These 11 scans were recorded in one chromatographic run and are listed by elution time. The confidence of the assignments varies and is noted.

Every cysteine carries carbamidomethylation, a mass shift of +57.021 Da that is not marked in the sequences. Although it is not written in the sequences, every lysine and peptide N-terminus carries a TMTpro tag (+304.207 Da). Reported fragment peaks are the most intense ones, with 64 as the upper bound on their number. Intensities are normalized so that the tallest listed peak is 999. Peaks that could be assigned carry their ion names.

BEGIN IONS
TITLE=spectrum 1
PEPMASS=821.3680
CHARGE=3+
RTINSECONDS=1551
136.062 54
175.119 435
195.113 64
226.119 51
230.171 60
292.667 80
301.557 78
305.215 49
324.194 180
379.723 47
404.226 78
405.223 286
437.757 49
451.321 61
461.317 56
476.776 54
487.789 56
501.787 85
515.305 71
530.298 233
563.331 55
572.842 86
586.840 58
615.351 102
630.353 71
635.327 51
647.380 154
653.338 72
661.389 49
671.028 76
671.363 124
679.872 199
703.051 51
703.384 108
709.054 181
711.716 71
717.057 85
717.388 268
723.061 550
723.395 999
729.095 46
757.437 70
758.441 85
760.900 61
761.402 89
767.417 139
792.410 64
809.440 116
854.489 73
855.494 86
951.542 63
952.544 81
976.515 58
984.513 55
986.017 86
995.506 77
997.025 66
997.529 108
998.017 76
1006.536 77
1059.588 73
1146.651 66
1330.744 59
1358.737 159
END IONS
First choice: unknown

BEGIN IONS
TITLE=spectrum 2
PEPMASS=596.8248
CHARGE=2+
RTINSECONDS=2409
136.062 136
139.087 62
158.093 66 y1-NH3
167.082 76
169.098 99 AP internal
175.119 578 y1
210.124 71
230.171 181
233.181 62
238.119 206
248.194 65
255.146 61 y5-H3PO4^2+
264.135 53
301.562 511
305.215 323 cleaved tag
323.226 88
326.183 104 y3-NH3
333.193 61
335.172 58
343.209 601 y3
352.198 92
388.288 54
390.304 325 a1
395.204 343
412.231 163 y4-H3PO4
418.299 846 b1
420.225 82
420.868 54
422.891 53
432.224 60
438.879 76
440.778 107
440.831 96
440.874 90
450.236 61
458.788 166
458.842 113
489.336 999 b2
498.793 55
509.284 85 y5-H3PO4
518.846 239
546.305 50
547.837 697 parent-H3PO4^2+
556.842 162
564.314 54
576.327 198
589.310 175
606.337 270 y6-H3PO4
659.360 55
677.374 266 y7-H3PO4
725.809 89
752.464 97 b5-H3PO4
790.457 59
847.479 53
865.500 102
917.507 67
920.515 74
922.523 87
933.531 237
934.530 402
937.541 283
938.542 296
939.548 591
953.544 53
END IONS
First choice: LAPPS[+79.9663]PAR, 0.90
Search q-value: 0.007; Protein match: Liprin-alpha-3 (Ppfia3, P60469); Residues: 679-686

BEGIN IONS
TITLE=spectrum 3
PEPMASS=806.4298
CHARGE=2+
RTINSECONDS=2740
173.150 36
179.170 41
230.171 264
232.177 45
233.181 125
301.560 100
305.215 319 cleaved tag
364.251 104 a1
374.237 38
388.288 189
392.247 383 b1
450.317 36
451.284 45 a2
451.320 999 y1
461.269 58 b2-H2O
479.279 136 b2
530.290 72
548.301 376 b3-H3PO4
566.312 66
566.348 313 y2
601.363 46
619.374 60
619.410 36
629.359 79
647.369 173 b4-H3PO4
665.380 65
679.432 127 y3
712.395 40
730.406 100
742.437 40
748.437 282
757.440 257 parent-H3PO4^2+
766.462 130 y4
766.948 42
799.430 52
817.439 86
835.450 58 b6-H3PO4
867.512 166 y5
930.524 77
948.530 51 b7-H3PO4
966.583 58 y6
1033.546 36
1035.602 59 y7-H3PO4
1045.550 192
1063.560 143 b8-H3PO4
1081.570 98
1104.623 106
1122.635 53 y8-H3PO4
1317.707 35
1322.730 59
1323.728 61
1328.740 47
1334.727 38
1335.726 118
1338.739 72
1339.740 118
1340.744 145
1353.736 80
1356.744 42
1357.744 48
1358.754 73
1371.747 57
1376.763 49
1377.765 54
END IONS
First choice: SSS[+79.9663]VTSIDK, 0.85; or SSSVT[+79.9663]SIDK, 0.15
The peaks do not settle the modification site.
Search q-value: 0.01; Protein match: Syntaxin-binding protein 5 (Stxbp5, Q8K400); Residues: 781-789

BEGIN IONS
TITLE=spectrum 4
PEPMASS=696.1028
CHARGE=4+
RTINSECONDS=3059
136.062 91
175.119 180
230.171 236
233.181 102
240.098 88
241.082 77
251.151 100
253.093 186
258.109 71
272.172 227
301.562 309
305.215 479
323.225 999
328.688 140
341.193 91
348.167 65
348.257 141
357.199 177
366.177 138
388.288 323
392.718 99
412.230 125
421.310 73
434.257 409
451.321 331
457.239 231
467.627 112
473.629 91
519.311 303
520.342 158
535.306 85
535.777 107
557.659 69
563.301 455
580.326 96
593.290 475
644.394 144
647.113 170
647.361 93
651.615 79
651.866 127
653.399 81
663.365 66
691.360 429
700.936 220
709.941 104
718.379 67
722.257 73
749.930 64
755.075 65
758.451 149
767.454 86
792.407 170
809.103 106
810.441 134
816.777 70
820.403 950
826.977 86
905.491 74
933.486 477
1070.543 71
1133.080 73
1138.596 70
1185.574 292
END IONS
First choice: not identified

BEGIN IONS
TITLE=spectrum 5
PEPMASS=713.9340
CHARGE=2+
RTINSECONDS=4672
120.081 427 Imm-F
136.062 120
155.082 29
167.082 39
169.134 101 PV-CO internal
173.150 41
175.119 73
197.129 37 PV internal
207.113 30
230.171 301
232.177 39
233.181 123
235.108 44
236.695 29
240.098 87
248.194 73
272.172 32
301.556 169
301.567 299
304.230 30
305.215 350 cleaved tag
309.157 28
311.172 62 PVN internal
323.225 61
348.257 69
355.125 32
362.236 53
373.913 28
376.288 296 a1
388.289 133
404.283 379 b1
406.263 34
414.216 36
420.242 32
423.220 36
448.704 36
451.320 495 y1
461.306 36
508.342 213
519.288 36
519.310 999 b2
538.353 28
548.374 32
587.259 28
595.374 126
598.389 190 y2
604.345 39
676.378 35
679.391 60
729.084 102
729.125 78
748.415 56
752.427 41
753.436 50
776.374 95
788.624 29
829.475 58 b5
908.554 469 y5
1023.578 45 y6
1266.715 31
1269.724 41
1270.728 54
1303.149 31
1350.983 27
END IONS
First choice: VDPVNFK, 0.35; or none of these, 0.65

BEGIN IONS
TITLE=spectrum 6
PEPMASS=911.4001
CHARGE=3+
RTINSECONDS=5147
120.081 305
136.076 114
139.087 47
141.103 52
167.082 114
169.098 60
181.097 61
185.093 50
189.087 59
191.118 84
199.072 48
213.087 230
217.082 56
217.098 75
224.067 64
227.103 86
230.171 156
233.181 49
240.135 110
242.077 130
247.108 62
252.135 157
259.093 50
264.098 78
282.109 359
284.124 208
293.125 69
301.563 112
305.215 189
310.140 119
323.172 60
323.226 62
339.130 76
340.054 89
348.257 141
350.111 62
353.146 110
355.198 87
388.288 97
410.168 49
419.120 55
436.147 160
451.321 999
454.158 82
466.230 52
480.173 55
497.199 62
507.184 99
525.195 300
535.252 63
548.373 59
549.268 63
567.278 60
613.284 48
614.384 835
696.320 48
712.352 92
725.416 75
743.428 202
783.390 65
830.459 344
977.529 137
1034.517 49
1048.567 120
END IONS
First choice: no confident match

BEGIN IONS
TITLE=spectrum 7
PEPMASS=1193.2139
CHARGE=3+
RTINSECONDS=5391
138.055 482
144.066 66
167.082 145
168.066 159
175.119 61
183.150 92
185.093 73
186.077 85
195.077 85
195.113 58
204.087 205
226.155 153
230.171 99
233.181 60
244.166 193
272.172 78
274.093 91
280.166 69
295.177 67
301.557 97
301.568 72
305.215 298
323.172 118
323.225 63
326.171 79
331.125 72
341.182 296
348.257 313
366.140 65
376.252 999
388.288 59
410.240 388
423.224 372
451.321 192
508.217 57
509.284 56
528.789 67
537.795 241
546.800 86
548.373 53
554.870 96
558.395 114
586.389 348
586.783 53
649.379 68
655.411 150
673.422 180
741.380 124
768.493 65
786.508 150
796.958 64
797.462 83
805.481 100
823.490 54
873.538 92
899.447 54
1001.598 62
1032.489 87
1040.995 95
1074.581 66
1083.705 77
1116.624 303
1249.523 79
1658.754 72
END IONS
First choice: no peptide assigned

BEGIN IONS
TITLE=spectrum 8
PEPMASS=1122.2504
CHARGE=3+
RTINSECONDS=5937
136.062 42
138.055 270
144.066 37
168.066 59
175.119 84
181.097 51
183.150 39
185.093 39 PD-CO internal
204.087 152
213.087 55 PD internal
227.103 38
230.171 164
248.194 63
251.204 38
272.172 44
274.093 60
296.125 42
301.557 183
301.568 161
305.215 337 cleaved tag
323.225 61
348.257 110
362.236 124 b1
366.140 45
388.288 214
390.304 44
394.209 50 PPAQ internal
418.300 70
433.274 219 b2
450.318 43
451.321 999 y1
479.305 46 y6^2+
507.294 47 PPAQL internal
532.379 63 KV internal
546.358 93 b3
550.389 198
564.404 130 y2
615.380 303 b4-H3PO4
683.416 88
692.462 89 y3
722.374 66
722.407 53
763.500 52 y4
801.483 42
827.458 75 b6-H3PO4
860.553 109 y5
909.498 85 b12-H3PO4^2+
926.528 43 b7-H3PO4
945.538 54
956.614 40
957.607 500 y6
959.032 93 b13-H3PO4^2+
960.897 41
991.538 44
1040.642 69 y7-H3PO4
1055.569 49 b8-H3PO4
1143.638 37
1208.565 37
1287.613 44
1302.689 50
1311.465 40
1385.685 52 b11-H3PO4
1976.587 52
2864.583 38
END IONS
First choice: GAIS[+79.9663]PDVESQDKVPDT[+79.9663]PPAQLK, 0.99
Protein match: FH1/FH2 domain-containing protein 3 (Fhod3, Q76LL6); Residues: 918-939

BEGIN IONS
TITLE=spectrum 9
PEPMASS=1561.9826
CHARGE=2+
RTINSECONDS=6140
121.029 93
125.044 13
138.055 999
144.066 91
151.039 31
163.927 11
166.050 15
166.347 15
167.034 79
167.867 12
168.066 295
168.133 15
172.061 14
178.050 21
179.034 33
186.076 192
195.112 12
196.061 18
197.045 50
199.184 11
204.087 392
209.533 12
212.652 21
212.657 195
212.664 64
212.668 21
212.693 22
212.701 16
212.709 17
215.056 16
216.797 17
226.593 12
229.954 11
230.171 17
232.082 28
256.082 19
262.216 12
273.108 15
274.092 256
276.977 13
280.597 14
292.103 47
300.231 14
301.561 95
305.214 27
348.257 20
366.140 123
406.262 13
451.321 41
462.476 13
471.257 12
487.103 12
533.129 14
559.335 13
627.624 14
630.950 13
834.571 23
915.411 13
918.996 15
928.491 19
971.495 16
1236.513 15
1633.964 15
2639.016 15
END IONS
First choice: no peptide assigned

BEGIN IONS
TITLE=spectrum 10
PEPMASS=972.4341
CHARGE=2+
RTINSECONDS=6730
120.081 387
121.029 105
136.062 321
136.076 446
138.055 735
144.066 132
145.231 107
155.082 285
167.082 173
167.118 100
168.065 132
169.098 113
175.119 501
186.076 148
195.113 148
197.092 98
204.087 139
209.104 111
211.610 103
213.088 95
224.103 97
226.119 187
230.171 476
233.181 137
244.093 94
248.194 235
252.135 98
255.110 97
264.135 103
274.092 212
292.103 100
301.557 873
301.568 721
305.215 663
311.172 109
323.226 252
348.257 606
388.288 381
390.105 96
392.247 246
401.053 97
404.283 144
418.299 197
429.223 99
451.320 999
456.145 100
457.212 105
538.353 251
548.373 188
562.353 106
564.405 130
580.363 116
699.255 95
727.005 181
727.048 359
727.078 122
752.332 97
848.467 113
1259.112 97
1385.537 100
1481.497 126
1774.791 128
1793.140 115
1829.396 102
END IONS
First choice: no confident match

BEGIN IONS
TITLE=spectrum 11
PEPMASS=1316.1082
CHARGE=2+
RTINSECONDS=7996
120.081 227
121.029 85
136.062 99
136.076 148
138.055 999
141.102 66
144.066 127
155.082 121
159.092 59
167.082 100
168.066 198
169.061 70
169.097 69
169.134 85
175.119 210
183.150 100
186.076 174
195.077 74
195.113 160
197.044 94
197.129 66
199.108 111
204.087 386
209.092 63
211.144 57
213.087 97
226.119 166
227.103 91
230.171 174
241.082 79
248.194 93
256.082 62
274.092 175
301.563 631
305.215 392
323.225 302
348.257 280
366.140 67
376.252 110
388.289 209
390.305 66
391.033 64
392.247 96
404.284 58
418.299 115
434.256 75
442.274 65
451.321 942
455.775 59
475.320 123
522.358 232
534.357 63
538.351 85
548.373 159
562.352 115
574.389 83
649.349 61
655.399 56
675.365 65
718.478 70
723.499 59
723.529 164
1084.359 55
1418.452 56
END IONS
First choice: unidentified

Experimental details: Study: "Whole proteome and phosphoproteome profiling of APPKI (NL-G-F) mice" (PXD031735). Organism: Mus musculus. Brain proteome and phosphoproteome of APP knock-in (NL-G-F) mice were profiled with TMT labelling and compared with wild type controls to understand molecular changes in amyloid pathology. Sample conditions: material: brain. Digestion: trypsin. The instrument was Q Exactive HF, and the fragmentation method was HCD.